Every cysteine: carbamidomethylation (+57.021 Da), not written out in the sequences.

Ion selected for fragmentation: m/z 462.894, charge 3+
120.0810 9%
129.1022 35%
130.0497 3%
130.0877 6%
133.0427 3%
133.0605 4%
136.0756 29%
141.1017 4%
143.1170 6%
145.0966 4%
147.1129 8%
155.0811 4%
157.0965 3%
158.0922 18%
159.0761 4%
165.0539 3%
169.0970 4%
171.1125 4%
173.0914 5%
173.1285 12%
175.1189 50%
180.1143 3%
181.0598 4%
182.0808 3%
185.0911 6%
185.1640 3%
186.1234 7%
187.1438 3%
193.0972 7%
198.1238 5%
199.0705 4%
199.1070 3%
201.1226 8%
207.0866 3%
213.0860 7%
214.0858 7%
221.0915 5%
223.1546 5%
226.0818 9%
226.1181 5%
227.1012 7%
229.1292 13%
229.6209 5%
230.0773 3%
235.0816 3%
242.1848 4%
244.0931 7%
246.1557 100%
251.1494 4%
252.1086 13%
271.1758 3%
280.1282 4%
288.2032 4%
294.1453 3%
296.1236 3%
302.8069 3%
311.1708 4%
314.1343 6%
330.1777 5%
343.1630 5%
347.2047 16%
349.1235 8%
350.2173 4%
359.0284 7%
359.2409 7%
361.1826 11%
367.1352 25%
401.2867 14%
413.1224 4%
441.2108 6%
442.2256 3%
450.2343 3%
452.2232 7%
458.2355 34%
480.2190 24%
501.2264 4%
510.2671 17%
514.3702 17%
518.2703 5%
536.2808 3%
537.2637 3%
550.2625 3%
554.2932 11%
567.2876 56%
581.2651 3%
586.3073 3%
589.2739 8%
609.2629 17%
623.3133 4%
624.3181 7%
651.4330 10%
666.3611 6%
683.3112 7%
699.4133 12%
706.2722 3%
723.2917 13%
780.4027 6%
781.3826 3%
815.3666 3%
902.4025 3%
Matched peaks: 175.1189 [y1]; 246.1557 [y2]; 361.1826 [y3]; 458.2355 [y4]; 229.6209 [y4^2]; 589.2739 [y5]; 815.3666 [y7]; 902.4025 [y8]; 244.0931 [b2]; 158.0922 [y1-NH3]; 229.1292 [y2-NH3]; 441.2108 [y4-NH3]; 226.0818 [b2-H2O]; 554.2932 [b5-H2O]; 296.1236 [internal-SPE-H2O]; 314.1343 [internal-SPE]; 442.2256 [internal-KSPE]
Ranked matches:
#1 ENLKSPEMPDAR (99%)
Modifications: none
Explained intensity: 32%
Cleavages seen: 8 of 11
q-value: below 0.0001
Precursor neutral mass: 1385.660 Da
Residues the ladder does not order: E1-N2, L3-K4, P6-E7
Likely also present: HNDLENVGYTAR, charge 3, m/z 463.56; its peaks: 252.1086 [b2]; 347.2047 [y3]; 367.1352 [b3]; 480.2190 [b4]; 510.2671 [y4]; 567.2876 [y5]; 609.2629 [b5]; 780.4027 [y7]

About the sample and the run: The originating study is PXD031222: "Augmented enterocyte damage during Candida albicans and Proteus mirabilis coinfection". Organisms in this study: Candida albicans and Proteus mirabilis HI4320. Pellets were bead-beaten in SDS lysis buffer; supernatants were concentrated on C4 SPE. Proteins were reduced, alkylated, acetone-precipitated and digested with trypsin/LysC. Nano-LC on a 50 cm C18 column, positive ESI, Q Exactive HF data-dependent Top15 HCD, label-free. Sample details: strain: HI4320; medium: KBM cell culture medium; treatment: none (unconditioned medium); time: 5 h. Peptides were generated by digestion with trypsin. MS/MS acquired on Q Exactive HF.